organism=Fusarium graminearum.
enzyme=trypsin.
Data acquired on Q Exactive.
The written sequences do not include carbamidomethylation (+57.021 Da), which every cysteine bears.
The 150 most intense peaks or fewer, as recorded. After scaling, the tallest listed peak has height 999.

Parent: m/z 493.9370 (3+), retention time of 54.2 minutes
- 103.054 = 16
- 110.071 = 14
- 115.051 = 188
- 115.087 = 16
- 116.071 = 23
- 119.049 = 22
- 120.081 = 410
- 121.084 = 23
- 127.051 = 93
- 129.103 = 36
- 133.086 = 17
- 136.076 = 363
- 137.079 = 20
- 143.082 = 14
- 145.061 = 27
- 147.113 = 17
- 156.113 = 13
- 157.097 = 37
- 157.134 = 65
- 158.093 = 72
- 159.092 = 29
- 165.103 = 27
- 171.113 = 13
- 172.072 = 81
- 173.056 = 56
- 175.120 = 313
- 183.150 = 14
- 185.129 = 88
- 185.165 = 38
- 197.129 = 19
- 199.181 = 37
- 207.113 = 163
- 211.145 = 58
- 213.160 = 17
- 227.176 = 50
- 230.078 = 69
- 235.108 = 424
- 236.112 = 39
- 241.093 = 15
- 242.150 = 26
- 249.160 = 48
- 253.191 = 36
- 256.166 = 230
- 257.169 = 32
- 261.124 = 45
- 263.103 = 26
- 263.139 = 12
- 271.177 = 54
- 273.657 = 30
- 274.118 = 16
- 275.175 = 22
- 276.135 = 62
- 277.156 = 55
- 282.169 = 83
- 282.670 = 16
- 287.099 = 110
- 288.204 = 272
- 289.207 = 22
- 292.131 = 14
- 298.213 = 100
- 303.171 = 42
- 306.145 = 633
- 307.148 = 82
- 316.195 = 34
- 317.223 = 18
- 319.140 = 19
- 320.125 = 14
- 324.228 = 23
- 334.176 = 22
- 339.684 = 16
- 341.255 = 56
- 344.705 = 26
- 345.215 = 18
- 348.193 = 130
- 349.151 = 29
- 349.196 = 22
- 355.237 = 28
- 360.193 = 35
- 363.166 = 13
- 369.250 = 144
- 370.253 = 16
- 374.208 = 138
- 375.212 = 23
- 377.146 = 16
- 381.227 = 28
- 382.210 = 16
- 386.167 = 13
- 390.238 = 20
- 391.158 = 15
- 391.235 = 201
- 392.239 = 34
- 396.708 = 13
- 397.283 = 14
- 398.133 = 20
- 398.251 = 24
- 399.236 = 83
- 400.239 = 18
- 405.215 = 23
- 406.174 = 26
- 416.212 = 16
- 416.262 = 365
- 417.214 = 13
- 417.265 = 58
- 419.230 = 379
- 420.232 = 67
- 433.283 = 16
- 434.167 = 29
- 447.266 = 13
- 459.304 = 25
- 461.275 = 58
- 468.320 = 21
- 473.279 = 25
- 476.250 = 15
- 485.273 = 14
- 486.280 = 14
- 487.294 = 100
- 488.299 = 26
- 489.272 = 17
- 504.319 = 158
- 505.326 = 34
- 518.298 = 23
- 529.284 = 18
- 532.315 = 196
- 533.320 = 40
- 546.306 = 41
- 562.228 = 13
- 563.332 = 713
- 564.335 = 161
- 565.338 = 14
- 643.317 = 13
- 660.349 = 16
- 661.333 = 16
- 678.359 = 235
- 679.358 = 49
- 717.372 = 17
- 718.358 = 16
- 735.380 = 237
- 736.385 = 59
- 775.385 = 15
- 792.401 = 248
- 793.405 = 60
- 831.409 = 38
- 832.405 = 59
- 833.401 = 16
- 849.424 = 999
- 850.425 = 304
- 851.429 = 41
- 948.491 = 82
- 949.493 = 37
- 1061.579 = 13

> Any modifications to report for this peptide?
The answer is no.

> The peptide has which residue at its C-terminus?
Arginine, R.

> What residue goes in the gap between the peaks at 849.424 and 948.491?
Here the gap is 99.067, a match for valine (V) with its residue mass of 99.068.

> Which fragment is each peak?
115.05 [internal GG]; 115.09 [internal AA-CO]; 120.08 [imm. F]; 121.08 [imm. F M+1]; 129.10 [internal VG-CO]; 136.08 [imm. Y]; 137.08 [imm. Y M+1]; 143.08 [internal AA]; 145.06 [internal GD-CO]; 157.10 [internal VG]; 157.13 [internal AL-CO]; 158.09 [y1-NH3]; 172.07 [internal GGG]; 173.06 [internal GD]; 175.12 [y1]; 185.13 [internal AL]; 185.17 [internal LV-CO]; 199.18 [internal LL-CO]; 207.11 [a2]; 213.16 [internal LV]; 227.18 [internal LL]; 230.08 [internal GGD]; 235.11 [b2]; 236.11 [b2 M+1]; 242.15 [internal QL]; 256.17 [internal AAL]; 257.17 [internal AAL M+1]; 263.10 [internal DF]; 271.18 [y2-NH3]; 273.66 [y4-NH3^2]; 276.14 [internal FQ]; 282.17 [y4^2]; 282.67 [y4^2 M+1]; 287.10 [internal GGGD]; 288.20 [y2]; 289.21 [y2 M+1]; 298.21 [internal ALL]; 306.15 [b3]; 307.15 [b3 M+1]; 320.13 [internal GDF]; 339.68 [y5^2]; 369.25 [internal AALL]; 370.25 [internal AALL M+1]; 377.15 [internal GGDF]; 391.24 [a4]; 392.24 [a4 M+1]; 396.71 [y7^2]; 397.28 [internal ALLV]; 398.25 [y3-H2O]; 399.24 [y3-NH3]; 400.24 [y3-NH3 M+1]; 416.21 [y8-H2O^2]; 416.26 [y3]; 417.27 [y3 M+1]; 419.23 [b4]; 420.23 [b4 M+1]; 504.32 [a5]; 505.33 [a5 M+1]; 532.32 [b5]; 533.32 [b5 M+1]; 546.31 [y4-NH3]; 563.33 [y4]; 564.34 [y4 M+1]; 565.34 [y4 M+2]; 660.35 [y5-H2O]; 661.33 [y5-NH3]; 678.36 [y5]; 679.36 [y5 M+1]; 717.37 [y6-H2O]; 718.36 [y6-NH3]; 735.38 [y6]; 736.39 [y6 M+1]; 792.40 [y7]; 793.41 [y7 M+1]; 831.41 [y8-H2O]; 832.41 [y8-NH3]; 833.40 [y8-NH3 M+1]; 849.42 [y8]; 850.43 [y8 M+1]; 851.43 [y8 M+2]; 948.49 [y9]; 949.49 [y9 M+1]; 1061.58 [y10]

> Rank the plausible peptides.
* YAALLVGGGDFQLR (99%)

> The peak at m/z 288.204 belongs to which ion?
m/z 288.204, ion y2, the last 2 residues (LR), charge 1+.

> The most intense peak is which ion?
The peak at m/z 849.424 is assigned to y8, which represents the last 8 residues (GGGDFQLR), charge 1+.